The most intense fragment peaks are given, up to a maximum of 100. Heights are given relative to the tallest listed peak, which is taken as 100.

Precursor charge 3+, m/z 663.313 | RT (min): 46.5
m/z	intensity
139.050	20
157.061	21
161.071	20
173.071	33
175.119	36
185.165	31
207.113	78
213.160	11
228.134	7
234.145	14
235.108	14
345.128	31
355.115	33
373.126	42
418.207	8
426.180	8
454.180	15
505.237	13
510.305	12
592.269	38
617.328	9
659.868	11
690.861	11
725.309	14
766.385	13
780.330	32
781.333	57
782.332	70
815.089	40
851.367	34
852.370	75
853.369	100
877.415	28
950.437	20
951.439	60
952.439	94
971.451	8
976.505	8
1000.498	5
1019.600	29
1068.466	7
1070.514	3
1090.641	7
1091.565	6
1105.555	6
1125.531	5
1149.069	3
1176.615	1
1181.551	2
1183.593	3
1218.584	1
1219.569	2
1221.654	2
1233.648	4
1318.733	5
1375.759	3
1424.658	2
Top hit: SFEDEFGTVSDKERVDK
Certainty: 90%
Modified residues: none
Calculated monoisotopic mass: 1986.9171 Da
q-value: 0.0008
Protein match: Crooked neck-like protein 1 (Crnkl1, P63154)
Location: 599-615
Taxon: Mus musculus
Residues whose order the peaks leave open: S1-F2, E3-E5, T8-V9, S10-K17
Fragment ions:
* 207.113 = a2
* 235.108 = b2
* 617.328 = y11(2+)
* 690.861 = y12(2+)
* 877.415 = y15(2+)
* 976.505 = y8
* 1176.615 = y10
* 1233.648 = y11

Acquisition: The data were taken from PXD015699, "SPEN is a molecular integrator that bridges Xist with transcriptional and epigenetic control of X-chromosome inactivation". The biological source of the sample is Mus musculus. Recorded for this sample: material: nuclear extract; extract: GFP-trap immunoprecipitate. Digestion: trypsin. Run on Q Exactive HF-X, fragmented with HCD.